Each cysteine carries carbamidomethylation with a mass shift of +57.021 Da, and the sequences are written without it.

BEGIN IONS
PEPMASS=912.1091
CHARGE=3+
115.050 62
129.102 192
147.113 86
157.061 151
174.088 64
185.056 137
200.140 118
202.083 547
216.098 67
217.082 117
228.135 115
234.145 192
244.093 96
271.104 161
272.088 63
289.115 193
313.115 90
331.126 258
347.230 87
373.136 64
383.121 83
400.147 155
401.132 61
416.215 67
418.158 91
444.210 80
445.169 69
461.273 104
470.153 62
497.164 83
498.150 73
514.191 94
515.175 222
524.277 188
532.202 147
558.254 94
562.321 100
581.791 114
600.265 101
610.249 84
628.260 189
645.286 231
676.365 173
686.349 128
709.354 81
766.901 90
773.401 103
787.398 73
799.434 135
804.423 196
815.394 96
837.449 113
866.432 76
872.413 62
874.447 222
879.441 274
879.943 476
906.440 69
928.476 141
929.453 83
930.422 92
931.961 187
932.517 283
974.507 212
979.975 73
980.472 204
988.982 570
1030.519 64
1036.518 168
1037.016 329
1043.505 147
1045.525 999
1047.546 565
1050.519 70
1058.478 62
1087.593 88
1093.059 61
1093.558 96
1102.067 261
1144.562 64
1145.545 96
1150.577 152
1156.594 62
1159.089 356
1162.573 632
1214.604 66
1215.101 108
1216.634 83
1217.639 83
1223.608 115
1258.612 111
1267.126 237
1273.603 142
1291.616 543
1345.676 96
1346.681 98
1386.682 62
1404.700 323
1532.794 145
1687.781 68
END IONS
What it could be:
* SNSENILNDSQKIEN[Deamidated]DKQNTNLSK, confident, 99%
Elemental formula: C110H184N34O47
Theoretical neutral mass: 2733.3053 Da
Precursor error: +0.1 ppm
Matched intensity: 77%
Bond coverage: 21 of 23
What each peak is: 1045.53 = y18++; 1162.57 = y10; 988.98 = y17++; 1047.55 = y9; 202.08 = b2; 1291.62 = y11; 1159.09 = y20++; 1037.02 = y18-NH3++; 1404.70 = y12; 932.52 = y8; 1102.07 = y19++; 331.13 = internal NSE; 1267.13 = y22++; 645.29 = b6; 515.18 = b5-NH3; 874.45 = y15++; 980.47 = y17-NH3++; 804.42 = y7; 289.12 = b3; 129.10 = y1-H2O; 234.15 = y2; 628.26 = b6-NH3; 524.28 = y9++; 931.96 = y16++; 676.37 = y6; 1036.52 = y18-H2O++; 271.10 = b3-H2O; 400.15 = b4-H2O; 1150.58 = y20-NH3++; 532.20 = b5; 1532.79 = y13; 1273.60 = y11-H2O; 185.06 = b2-NH3; 200.14 = internal NI-CO; 217.08 = internal SE; 1223.61 = y21++; 228.14 = internal NI; 581.79 = y10++; 1258.61 = y22-NH3++; 1215.10 = y21-NH3++; 461.27 = y4; 562.32 = y5; 1093.56 = y19-NH3++; 244.09 = internal EN; 1145.55 = y10-NH3; 514.19 = b5-H2O; 418.16 = b4; 313.12 = internal NSE-H2O; 766.90 = y13++; 347.23 = y3; 147.11 = y1; 444.21 = internal SENI; 979.98 = y17-H2O++; 787.40 = y7-NH3; 445.17 = internal NSEN; 906.44 = parent-NH3+++; 1687.78 = b15; 416.22 = internal TNLS; 216.10 = internal SQ; 1214.60 = y21-H2O++; 174.09 = a2; 1030.52 = y9-NH3; 1144.56 = y10-H2O; 272.09 = b3-NH3; 872.41 = b8; 1386.68 = y12-H2O; 401.13 = b4-NH3; 1093.06 = y19-H2O++

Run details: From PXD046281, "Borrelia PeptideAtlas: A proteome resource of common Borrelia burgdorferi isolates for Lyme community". Origin (species): Borreliella burgdorferi. Experimental condition: run type: fraction series; strain: B31-5A4; extract: total proteome, high pH reversed-phase fractionation; fraction: fraction 8.